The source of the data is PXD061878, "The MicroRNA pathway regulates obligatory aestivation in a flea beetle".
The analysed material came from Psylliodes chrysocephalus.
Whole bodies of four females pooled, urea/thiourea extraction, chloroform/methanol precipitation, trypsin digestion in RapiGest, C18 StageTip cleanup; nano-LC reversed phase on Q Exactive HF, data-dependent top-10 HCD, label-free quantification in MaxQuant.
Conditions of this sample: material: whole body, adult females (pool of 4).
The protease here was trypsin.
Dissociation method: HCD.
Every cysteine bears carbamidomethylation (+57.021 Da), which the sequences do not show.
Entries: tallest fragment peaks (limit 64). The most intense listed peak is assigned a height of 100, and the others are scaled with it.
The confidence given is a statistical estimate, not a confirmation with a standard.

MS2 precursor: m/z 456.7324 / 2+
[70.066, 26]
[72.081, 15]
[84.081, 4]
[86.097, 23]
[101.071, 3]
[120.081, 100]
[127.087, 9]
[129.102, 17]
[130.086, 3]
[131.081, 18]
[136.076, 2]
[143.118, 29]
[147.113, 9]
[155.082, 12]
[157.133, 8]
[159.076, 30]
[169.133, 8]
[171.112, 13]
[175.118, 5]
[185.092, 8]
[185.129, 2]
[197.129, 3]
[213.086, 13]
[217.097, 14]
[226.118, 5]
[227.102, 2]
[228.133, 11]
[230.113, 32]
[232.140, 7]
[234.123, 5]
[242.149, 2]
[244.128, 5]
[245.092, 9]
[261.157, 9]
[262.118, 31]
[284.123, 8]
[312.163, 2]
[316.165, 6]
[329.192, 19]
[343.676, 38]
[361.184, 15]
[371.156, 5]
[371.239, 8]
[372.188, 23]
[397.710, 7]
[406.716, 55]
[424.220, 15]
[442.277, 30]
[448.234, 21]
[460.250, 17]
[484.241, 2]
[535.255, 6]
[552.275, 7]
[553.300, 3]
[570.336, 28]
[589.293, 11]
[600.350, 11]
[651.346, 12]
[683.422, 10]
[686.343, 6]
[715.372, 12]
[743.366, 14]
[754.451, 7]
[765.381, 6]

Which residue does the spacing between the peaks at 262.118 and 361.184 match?
Peak-to-peak difference 99.066; matches valine (V), residue mass 99.068.

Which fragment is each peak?
72.081 -> V immonium; 84.081 -> K-NH3 immonium; 101.071 -> Q immonium; 120.081 -> F immonium; 129.102 -> y(1)-H2O; 130.086 -> y(1)-NH3; 136.076 -> Y immonium; 147.113 -> y(1); 234.123 -> a(2); 244.128 -> y(2)-NH3; 245.092 -> b(2)-NH3; 261.157 -> y(2); 262.118 -> b(2); 361.184 -> b(3); 424.220 -> y(3); 535.255 -> y(4)-NH3; 552.275 -> y(4); 651.346 -> y(5); 765.381 -> y(6)

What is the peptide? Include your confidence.
FNVQYNK (99%)

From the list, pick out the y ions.
y1, y2, y3, y4, y5 and y6.

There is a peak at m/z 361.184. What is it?
What appears at m/z 361.184 is b(3), namely the first 3 residues (FNV), charge 1+.

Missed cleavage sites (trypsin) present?
None were missed.

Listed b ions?
b2 and b3.